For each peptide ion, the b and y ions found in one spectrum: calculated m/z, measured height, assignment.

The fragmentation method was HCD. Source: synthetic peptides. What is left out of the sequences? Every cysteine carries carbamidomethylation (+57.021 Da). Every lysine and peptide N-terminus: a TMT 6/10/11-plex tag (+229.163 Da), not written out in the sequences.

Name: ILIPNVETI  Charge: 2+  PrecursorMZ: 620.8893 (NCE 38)
569.42(999) = b3
780.52(460) = b5
456.34(450) = b2
233.15(220) = y2
343.25(150) = b1
132.10(90) = y1
879.59(60) = b6
1008.63(30) = b7

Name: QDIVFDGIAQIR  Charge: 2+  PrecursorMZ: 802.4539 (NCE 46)
473.26(999) = b2
657.40(589) = y6
175.12(400) = y1
586.34(350) = b3
685.41(250) = b4
358.23(210) = b1
1004.53(120) = b7
947.50(100) = b6
288.20(80) = y2
487.30(50) = y4
416.26(40) = y3
832.48(40) = b5
1131.65(40) = y10
772.43(30) = y7
600.38(20) = y5
919.50(20) = y8
1018.57(20) = y9
1117.61(10) = b8

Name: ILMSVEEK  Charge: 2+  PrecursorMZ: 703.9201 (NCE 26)
343.25(999) = b1
1064.59(959) = y7
820.46(649) = y5
951.50(639) = y6
456.34(629) = b2
587.38(480) = b3
376.28(410) = y1
505.32(380) = y2
634.36(360) = y3
902.52(320) = b6
1031.56(300) = b7
674.41(270) = b4
773.48(240) = b5
733.43(200) = y4
532.80(20) = y7^2

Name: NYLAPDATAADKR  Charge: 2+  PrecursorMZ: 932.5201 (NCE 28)
532.38(999) = y2
620.36(639) = b3
691.40(629) = b4
507.28(559) = b2
1173.64(519) = y9
961.56(420) = y7
344.21(410) = b1
903.48(260) = b6
1244.68(260) = y10
1332.66(200) = b11
1357.76(150) = y11
175.12(100) = y1
1520.83(70) = y12
481.29(60) = y7^2
1076.59(60) = y8
587.32(50) = y9^2
789.48(50) = y5
647.40(40) = y3
622.84(30) = y10^2
760.92(30) = y12^2
890.53(30) = y6
974.51(30) = b7
718.44(20) = y4
788.45(20) = b5
1075.56(20) = b8
1146.60(20) = b9
1217.64(20) = b10
679.39(10) = y11^2

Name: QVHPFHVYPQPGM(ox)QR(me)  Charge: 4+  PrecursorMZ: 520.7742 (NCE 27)
619.34(999) = b8^2
618.30(729) = y5
537.81(529) = b7^2
488.27(500) = b6^2
309.66(300) = y5^2
422.21(240) = y7^2
413.23(140) = b8^3
731.89(140) = b10^2
520.62(80) = b11^3
445.58(50) = b9^3
594.36(50) = b3
843.41(40) = y7
297.68(30) = b3^2
358.87(30) = b7^3
464.23(20) = y3
667.86(20) = b9^2
838.48(20) = b5
325.85(10) = b6^3
419.74(10) = b5^2
503.74(10) = y8^2
746.36(10) = y6